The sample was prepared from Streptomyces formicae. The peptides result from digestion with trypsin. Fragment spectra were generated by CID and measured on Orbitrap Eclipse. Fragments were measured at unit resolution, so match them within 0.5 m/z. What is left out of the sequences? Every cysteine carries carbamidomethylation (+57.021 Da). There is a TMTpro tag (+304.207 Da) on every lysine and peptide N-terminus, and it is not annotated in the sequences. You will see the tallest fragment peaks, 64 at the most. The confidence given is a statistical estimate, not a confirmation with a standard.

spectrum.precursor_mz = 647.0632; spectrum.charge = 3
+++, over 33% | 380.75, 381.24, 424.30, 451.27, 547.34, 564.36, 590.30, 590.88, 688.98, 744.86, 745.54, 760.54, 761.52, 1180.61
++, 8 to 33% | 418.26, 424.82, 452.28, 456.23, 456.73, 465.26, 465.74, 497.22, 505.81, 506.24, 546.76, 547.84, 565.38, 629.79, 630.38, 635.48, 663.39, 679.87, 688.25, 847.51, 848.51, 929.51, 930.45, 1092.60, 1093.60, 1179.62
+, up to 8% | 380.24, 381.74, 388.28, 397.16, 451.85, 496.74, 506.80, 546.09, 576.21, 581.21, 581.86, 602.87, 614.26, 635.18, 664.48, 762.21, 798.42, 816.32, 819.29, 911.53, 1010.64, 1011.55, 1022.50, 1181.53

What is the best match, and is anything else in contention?
1. IPVDSIYSPVLK (0.99)

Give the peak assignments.
- 380.75: y4++
- 418.26: b1
- 424.30: y5++
- 451.27: y1
- 456.23: b6-H2O++
- 465.26: b6++
- 496.74: y6-H2O++
- 506.24: y6++
- 546.76: b7++
- 564.36: y2
- 565.38: y2 13C
- 590.30: b8++
- 614.26: b3
- 629.79: b9-H2O++
- 663.39: y3
- 688.25: b10++
- 744.86: b11++
- 760.54: y4
- 798.42: b5-H2O
- 816.32: b5
- 847.51: y5
- 911.53: b6-H2O
- 929.51: b6
- 1010.64: y6
- 1092.60: b7
- 1179.62: b8